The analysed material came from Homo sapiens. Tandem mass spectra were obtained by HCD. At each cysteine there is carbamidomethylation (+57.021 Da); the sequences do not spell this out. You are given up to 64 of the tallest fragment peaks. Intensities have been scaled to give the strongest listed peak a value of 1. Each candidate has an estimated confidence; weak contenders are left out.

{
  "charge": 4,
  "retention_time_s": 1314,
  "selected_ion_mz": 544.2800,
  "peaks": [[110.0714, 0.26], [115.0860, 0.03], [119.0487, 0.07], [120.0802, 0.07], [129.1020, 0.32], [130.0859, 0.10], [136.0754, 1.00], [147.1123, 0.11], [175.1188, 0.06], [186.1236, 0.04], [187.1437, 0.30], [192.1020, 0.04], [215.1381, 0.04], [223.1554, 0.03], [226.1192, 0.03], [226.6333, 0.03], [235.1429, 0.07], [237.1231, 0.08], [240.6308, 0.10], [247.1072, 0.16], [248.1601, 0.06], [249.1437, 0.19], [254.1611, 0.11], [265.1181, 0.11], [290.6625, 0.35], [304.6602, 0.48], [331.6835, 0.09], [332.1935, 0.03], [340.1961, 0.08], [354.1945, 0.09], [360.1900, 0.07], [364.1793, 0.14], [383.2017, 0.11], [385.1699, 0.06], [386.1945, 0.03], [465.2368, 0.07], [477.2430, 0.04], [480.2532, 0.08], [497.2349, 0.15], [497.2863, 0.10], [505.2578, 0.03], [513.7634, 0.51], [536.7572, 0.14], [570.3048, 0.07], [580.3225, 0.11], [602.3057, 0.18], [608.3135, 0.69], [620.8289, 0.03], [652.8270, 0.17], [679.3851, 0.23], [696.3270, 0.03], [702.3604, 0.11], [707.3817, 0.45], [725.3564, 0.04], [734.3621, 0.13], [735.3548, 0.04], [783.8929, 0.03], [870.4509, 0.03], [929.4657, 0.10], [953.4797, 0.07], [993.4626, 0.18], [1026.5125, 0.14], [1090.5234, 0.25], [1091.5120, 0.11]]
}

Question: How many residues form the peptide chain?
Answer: It has 18 residues.

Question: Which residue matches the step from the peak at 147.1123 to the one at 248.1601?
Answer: The interval measures 101.0478 and matches threonine (T), residue mass 101.0477.

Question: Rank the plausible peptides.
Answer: PREPQVYTLPPSREEM[+15.9949]TK
Certainty: high

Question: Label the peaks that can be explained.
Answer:
mz,ion
147.1123,y(1)
248.1601,y(2)
993.4626,y(8)
497.2349,y(8)^2
1090.5234,y(9)
364.1793,y(9)^3
602.3057,y(10)^2
652.8270,y(11)^2
734.3621,y(12)^2
783.8929,y(13)^2
254.1611,b(2)
383.2017,b(3)
192.1020,b(3)^2
480.2532,b(4)
240.6308,b(4)^2
608.3135,b(5)
304.6602,b(5)^2
707.3817,b(6)
354.1945,b(6)^2
870.4509,b(7)
129.1020,y(1)-18
130.0859,y(1)-17
929.4657,y(8)-64
465.2368,y(8)-64^2
1026.5125,y(9)-64
536.7572,y(9)-18^2
570.3048,y(10)-64^2
620.8289,y(11)-64^2
702.3604,y(12)-64^2
725.3564,y(12)-18^2
953.4797,b(8)-18
477.2430,b(8)-18^2
580.3225,a(5)
679.3851,a(6)
187.1437,internal-TL-28
215.1381,internal-TL
226.1192,internal-PQ
237.1231,internal-YT-28
247.1072,internal-YT-18
265.1181,internal-YT
696.3270,internal-PPSREE
136.0754,Y immonium

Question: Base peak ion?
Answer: At m/z 136.0754: Y immonium, corresponding to the immonium ion of tyrosine.